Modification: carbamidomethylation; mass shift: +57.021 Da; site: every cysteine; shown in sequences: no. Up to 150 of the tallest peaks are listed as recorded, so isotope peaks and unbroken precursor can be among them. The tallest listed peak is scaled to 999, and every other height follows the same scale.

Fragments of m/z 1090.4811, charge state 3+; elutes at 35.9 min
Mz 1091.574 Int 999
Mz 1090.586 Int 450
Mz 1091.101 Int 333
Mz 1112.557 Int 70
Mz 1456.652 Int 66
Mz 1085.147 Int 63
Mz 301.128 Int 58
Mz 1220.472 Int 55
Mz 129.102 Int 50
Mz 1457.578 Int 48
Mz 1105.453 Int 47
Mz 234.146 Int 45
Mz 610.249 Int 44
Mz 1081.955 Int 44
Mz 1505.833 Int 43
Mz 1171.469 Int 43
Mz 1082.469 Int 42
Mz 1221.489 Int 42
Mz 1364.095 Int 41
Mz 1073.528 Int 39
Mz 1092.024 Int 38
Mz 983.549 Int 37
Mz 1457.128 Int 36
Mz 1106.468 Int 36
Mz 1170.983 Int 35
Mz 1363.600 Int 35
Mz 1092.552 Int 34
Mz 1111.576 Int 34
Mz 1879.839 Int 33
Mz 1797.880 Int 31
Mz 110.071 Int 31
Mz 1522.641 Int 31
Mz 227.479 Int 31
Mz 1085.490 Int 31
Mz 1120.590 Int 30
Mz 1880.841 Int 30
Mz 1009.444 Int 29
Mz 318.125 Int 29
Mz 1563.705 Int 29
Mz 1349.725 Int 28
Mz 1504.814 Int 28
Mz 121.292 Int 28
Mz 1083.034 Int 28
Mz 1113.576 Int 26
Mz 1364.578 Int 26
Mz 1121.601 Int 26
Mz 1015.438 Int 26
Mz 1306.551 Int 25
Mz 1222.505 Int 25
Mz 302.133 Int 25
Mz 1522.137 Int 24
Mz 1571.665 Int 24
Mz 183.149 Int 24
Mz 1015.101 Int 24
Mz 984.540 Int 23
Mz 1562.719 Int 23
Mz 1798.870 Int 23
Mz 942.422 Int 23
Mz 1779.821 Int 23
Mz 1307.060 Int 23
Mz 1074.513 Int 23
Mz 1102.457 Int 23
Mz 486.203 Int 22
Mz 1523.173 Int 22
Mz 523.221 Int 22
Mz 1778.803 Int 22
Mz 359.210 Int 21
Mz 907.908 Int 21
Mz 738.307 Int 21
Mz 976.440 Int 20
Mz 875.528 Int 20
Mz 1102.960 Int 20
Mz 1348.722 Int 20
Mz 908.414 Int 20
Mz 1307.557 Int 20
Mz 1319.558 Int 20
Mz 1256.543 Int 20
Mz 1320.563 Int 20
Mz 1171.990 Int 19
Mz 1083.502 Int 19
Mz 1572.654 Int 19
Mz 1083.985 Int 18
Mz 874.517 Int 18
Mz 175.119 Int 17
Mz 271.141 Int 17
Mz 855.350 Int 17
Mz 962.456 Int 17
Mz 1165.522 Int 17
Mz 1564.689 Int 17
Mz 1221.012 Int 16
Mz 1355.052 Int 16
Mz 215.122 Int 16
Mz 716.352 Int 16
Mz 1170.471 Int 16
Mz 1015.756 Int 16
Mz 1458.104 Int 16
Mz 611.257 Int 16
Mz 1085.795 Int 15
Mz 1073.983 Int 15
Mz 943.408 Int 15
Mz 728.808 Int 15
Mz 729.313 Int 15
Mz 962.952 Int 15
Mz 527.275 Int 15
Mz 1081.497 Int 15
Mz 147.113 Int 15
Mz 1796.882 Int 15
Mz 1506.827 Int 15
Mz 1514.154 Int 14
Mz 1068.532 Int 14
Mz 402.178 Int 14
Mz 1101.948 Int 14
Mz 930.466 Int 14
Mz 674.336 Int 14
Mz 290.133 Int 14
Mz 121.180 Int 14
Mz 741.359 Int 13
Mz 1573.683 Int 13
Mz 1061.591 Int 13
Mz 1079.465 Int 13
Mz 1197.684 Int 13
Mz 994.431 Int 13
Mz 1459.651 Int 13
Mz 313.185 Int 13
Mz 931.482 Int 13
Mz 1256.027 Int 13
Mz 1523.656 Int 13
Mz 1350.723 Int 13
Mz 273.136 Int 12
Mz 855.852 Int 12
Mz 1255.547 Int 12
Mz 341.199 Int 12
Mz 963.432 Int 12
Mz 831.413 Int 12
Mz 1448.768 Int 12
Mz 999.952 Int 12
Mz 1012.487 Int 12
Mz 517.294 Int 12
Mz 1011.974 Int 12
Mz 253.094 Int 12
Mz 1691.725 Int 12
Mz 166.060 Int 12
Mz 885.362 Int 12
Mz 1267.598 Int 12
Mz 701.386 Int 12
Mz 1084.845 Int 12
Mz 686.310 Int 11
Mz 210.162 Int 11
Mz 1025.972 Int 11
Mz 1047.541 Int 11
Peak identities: 147.113 = y1 +K | 234.146 = y2 +S | 523.221 = y4 +CE | 610.249 = y5 +S | 738.307 = y6 +Q | 885.362 = y7 +F | 1105.453 = y9 +YG | 1220.472 = y10 +D | 1319.558 = y11 +V | 728.808 = y12²⁺ +H | 1571.665 = y13 +D | 1101.948 = y18²⁺ | 1170.471 = y19²⁺ +H | 1255.547 = y21²⁺ +AV | 359.210 = b3 +KVM | 831.413 = b7 | 930.466 = b8 +V | 129.102 = y1-H2O | 210.162 = b2-H2O | 341.199 = b3-H2O | 527.275 = b4-H2O | 1073.983 = b18-H2O²⁺ | 110.071 = H immonium | 611.257 = y5 iso1 | 729.313 = y12²⁺ iso1 | 1102.457 = y18²⁺ iso1 | 1102.960 = y18²⁺ iso2 | 1320.563 = y11 iso1
Candidate peptides:
1. KVMWNTAVHSEFMHDHVDYGFQSCESK (confident, 99%)
Chemical formula: C143H205N39O44S3
Bonds covered: 16 of 26
Neutral mass: 3268.421 Da
Order not shown by the fragments: K1-M3, W4-T6, S10-H14, Y19-G20, C24-E25

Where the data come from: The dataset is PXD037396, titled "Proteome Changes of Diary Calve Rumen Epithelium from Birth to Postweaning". Source species: Bos taurus. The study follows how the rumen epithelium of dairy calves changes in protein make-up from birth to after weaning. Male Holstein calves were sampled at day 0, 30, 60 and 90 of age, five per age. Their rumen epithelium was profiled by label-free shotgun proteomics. enzyme=trypsin. Spectra were acquired by HCD fragmentation; the instrument was Q Exactive HF.